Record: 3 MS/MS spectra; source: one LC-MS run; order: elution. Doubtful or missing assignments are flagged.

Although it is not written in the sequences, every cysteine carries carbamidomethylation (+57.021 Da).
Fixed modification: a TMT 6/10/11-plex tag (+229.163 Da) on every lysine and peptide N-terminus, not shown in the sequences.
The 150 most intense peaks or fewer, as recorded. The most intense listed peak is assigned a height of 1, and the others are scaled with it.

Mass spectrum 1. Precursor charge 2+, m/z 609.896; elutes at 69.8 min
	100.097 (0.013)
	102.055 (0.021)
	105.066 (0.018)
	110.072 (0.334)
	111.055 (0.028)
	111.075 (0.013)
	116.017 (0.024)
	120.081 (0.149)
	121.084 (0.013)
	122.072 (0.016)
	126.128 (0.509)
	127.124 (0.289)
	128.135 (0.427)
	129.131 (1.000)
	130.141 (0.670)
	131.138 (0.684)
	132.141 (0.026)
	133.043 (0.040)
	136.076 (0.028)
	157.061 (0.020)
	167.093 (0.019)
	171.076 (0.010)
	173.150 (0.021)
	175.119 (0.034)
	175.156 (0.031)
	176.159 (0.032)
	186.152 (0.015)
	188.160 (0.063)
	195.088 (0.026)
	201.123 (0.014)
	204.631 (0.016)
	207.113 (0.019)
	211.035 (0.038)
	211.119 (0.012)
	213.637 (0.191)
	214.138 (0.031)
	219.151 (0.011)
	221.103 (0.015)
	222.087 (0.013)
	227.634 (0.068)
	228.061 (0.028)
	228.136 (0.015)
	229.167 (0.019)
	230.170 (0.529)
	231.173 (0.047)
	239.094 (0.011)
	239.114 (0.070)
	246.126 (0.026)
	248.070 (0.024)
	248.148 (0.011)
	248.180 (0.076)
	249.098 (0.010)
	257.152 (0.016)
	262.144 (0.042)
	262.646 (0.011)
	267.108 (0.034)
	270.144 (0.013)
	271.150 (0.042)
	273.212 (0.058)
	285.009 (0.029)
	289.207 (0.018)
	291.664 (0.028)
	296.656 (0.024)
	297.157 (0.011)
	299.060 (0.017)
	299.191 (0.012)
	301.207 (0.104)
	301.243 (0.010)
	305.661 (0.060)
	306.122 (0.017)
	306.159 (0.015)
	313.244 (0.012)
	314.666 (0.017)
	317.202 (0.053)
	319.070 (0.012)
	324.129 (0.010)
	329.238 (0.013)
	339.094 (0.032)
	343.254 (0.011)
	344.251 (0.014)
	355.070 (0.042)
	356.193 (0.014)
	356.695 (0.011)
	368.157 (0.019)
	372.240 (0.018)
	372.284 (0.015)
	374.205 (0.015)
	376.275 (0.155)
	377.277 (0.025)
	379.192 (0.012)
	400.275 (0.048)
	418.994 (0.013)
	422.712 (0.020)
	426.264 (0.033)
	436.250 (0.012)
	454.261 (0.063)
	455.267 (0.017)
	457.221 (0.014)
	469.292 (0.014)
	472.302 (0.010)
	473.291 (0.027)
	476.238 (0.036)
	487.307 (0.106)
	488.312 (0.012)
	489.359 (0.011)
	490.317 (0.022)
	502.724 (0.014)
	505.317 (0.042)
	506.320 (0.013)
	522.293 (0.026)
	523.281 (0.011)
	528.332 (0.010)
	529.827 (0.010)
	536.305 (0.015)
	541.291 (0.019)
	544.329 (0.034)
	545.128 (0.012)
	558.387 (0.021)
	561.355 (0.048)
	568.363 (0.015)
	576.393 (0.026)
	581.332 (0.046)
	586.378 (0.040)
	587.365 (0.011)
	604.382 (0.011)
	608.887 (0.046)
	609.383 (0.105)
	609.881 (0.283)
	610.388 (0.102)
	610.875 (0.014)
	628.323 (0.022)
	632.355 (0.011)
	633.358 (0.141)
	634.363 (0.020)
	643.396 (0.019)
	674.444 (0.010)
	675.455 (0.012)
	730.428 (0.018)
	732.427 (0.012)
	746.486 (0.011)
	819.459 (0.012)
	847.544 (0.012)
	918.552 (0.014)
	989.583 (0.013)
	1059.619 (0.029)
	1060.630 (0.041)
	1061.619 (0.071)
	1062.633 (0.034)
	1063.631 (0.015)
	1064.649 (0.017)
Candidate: no reliable match
Observed mass: 1217.777 Da

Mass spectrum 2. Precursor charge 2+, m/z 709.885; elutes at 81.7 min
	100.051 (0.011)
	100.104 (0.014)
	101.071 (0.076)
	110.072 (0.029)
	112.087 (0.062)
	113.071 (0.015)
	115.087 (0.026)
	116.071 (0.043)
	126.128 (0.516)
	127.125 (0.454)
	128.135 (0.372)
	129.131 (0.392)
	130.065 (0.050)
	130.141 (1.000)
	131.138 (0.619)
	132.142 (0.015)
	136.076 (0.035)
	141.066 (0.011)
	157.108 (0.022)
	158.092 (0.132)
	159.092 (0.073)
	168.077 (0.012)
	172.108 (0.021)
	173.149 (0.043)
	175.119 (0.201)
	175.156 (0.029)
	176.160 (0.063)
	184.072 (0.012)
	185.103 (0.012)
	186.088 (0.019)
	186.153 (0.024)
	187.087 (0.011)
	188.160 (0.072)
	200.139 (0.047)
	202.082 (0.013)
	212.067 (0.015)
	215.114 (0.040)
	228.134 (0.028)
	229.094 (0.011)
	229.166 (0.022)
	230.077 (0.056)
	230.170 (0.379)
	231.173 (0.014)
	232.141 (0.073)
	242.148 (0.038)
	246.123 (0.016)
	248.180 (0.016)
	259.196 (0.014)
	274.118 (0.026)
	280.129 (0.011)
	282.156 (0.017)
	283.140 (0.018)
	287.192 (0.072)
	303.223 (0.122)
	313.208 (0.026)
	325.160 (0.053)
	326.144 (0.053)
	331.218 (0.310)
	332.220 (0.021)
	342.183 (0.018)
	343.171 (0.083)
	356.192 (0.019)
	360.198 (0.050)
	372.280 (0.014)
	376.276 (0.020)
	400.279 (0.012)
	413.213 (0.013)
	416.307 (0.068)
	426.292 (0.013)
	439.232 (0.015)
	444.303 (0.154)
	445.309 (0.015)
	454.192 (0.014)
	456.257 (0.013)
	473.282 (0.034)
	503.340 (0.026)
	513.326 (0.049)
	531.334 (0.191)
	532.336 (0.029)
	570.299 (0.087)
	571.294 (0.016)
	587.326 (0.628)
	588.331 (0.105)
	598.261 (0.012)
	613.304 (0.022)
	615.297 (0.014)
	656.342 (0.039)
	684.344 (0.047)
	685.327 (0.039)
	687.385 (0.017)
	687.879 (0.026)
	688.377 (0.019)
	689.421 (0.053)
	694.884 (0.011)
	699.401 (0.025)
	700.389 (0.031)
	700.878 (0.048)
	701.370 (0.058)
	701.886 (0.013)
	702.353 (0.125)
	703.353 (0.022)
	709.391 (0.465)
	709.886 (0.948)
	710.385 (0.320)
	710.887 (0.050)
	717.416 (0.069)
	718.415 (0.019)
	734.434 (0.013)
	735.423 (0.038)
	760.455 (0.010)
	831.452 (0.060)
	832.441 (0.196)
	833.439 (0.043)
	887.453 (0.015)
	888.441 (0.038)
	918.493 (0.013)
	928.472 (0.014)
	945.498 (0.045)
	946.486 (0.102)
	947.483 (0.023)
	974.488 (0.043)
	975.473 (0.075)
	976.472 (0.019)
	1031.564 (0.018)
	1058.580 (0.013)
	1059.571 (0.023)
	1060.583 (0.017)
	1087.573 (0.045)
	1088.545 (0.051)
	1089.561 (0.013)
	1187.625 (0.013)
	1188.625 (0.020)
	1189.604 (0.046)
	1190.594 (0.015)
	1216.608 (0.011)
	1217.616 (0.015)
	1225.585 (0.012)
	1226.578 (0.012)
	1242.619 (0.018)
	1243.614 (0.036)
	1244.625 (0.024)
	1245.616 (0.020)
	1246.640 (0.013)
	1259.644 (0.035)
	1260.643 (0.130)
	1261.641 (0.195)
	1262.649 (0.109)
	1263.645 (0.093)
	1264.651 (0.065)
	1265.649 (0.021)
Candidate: TISWN(+0.98)NLQGR
P(correct): 99%
Mods: deamidation on N5; Observed mass: 1417.755 Da
Assignments:
mz,ion
175.119,y_1
232.141,y_2
360.198,y_3
473.282,y_4
587.326,y_5
702.353,y_6
888.441,y_7
975.473,y_8
1088.545,y_9
331.218,b_1
444.303,b_2
531.334,b_3
717.416,b_4
832.441,b_5
946.486,b_6
1059.571,b_7
1187.625,b_8
157.108,y_1-H2O
158.092,y_1-NH3
215.114,y_2-NH3
343.171,y_3-NH3
456.257,y_4-NH3
570.299,y_5-NH3
685.327,y_6-NH3
426.292,b_2-H2O
513.326,b_3-H2O
699.401,b_4-H2O
928.472,b_6-H2O
303.223,a_1
416.307,a_2
503.340,a_3
689.421,a_4
918.493,a_6
700.878,precursor-H2O^2+
701.370,precursor-NH3^2+
709.886,precursor^2+
186.088,int. QG
200.139,int. NL-CO
202.082,int. N(+0.98)N-CO
228.134,int. NL
230.077,int. N(+0.98)N
242.148,int. LQ
246.123,int. SW-CO
274.118,int. SW
356.192,int. NLQ
413.213,int. NLQG
101.071,Q immonium
112.087,R-NH3 immonium
159.092,W immonium
230.170,intact tag
126.128,reporter
127.125,reporter
128.135,reporter
129.131,reporter
130.141,reporter
131.138,reporter
132.142,reporter 13C
231.173,intact tag 13C
332.220,b_1 13C
445.309,b_2 13C
532.336,b_3 13C
588.331,y_5 13C
703.353,y_6 13C
710.385,precursor^2+ 13C
710.887,precursor^2+ 13C2
718.415,b_4 13C
833.439,b_5 13C
947.483,b_6 13C
976.472,y_8 13C
1060.583,b_7 13C

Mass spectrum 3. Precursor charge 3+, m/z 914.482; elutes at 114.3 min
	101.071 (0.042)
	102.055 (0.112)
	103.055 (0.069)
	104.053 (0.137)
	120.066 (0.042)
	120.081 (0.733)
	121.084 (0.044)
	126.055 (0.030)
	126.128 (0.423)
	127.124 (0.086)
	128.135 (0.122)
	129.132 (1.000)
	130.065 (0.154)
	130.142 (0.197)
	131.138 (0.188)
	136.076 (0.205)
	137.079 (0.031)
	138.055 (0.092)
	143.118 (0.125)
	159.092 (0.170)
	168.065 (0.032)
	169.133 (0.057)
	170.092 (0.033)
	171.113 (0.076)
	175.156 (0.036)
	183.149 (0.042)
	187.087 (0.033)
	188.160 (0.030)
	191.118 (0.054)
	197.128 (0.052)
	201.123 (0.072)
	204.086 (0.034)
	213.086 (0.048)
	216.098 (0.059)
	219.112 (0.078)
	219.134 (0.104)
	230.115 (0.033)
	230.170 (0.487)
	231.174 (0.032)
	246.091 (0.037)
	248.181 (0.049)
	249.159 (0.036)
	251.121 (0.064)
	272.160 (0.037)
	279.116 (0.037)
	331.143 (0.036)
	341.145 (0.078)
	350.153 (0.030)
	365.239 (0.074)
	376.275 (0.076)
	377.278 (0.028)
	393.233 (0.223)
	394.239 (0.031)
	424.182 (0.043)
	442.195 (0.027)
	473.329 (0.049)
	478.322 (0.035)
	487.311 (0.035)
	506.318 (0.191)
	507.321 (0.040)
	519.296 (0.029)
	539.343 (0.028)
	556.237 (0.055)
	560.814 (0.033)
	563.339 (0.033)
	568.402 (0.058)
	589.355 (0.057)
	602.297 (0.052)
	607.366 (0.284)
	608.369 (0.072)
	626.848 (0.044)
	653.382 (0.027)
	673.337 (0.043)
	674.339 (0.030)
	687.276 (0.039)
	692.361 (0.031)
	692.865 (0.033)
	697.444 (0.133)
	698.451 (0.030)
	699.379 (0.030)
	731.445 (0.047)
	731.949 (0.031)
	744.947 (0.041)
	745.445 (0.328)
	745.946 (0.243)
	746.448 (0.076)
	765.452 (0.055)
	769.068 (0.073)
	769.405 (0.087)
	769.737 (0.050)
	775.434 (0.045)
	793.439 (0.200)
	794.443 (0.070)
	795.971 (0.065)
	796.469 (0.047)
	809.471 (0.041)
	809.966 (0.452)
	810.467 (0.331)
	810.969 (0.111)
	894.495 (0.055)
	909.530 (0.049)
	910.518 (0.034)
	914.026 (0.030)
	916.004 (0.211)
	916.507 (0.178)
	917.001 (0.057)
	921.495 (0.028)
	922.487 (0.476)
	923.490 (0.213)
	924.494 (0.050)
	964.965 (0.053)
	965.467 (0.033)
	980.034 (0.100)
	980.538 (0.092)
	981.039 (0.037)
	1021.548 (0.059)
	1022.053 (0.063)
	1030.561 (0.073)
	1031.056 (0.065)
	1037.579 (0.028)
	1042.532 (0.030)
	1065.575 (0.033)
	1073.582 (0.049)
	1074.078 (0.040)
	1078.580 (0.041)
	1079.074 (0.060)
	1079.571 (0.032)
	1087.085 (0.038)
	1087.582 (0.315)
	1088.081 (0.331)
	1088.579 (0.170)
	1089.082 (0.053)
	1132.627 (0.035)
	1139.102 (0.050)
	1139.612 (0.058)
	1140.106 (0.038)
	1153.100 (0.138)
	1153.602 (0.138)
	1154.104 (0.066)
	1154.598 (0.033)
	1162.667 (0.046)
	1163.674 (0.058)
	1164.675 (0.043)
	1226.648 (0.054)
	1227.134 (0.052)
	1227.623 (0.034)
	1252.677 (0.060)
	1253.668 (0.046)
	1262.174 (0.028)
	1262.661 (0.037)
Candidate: YLTWEPLKEPDQTNMFAVT
P(correct): 99%
Mods: only the fixed ones; Observed mass: 2740.424 Da; Cleavage: one end was not made by the enzyme
Assignments:
mz,ion
120.066,y_1
219.134,y_2
393.233,b_1
506.318,b_2
607.366,b_3
793.439,b_4
922.487,b_5
1132.627,b_7
745.445,b_8^2+
809.966,b_9^2+
980.034,b_12^2+
1030.561,b_13^2+
1087.582,b_14^2+
1153.100,b_15^2+
102.055,y_1-H2O
201.123,y_2-H2O
272.160,y_3-H2O
589.355,b_3-H2O
775.434,b_4-H2O
1021.548,b_13-H2O^2+
1078.580,b_14-H2O^2+
1079.074,b_14-NH3^2+
365.239,a_1
478.322,a_2
765.452,a_4
894.495,a_5
143.118,int. AV-CO
171.113,int. AV
191.118,int. FA-CO
213.086,int. PD
216.098,int. TN
219.112,int. FA
230.115,int. QT
246.091,int. NM
251.121,int. MF-CO
279.116,int. MF
341.145,int. PDQ
350.153,int. MFA
442.195,int. PDQT
487.311,int. KE
556.237,int. PDQTN
568.402,int. PLK
687.276,int. PDQTNM
697.444,int. EPLK
909.530,int. PLKEPD
101.071,Q immonium
104.053,M immonium
120.081,F immonium
136.076,Y immonium
159.092,W immonium
230.170,intact tag
126.128,reporter
127.124,reporter
128.135,reporter
129.132,reporter
130.142,reporter
131.138,reporter
121.084,F immonium 13C
137.079,Y immonium 13C
231.174,intact tag 13C
394.239,b_1 13C
507.321,b_2 13C
608.369,b_3 13C
698.451,int. EPLK 13C
745.946,b_8^2+ 13C
746.448,b_8^2+ 13C2
794.443,b_4 13C
810.467,b_9^2+ 13C
810.969,b_9^2+ 13C2
923.490,b_5 13C
924.494,b_5 13C2
980.538,b_12^2+ 13C
981.039,b_12^2+ 13C2
1022.053,b_13-H2O^2+ 13C
1031.056,b_13^2+ 13C
1079.571,b_14-NH3^2+ 13C
1088.081,b_14^2+ 13C
1088.579,b_14^2+ 13C2
1089.082,b_14^2+ 13C3
1153.602,b_15^2+ 13C
1154.104,b_15^2+ 13C2
1154.598,b_15^2+ 13C3

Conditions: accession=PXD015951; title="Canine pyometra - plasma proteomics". The analysed material came from Canis lupus familiaris. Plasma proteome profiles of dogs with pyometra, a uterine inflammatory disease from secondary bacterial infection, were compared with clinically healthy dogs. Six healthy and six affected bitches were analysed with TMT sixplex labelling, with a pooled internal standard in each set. Recorded for this sample: material: blood plasma. The protease used was trypsin. Instrument: Q Exactive Plus.